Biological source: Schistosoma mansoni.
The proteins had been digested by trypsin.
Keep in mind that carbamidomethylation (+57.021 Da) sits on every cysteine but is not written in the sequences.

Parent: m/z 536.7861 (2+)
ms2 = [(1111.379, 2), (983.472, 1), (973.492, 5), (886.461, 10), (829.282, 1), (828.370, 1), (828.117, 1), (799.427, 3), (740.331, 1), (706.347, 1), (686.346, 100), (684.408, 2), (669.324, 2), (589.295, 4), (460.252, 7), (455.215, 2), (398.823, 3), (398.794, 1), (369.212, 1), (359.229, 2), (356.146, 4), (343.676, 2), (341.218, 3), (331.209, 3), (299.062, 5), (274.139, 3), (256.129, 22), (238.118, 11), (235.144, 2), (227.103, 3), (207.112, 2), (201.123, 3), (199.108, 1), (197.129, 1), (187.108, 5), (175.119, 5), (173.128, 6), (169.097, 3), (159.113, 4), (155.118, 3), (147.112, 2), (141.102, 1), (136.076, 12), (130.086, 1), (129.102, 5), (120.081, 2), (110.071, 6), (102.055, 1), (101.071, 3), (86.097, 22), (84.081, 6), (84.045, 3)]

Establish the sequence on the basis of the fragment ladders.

Since the precursor at m/z 536.7861 has charge 2+, its neutral mass is 1071.558 Da.

The y-ion series, read from the C-terminus, with a start of 19.018 (water plus a proton):
y1 175.119: +156.101 = R
y ion 331.209: +156.090 = possibly R, or G + V
y ion 460.252: +129.043 = E
y ion 589.295: +129.043 = E
y ion 686.346: +97.051 = P
y ion 799.427: +113.081 = L/I
y ion 886.461: +87.034 = S
y ion 973.492: +87.031 = S
Mass difference, last y ion to MH+: 99.07 = V

Starting from a proton (1.007), the b series reads from the N-terminus:
b2 187.108: +186.101 = possibly S + V
b3 274.139: +87.031 = S

Reading, N- to C-terminus: VSSLPEE(156.090 Da)R (unresolved stretches are given as masses). Each L may be isoleucine.

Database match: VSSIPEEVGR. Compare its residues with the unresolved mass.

- VG: calculated 156.090, observed 156.090
Its calculated mass is 1071.556 Da, and the precursor gives 1071.558.

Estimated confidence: 99%
Matched peaks: 84.045 is imm E-H2O, 86.097 is imm L/I, 102.055 is imm E, 159.113 is a2, 169.097 is b2-H2O, 173.128 is int(SI-CO), 175.119 is y1, 187.108 is b2, 199.108 is int(PE-CO), 201.123 is int(SI), 227.103 is int(PE), 256.129 is b3-H2O, 274.139 is b3, 331.209 is y3, 343.676 is y6 2+, 356.146 is int(PEE), 369.212 is b4-H2O, 455.215 is int(PEEV), 460.252 is y4, 589.295 is y5, 669.324 is y6-NH3, 686.346 is y6, 799.427 is y7, 886.461 is y8, 973.492 is y9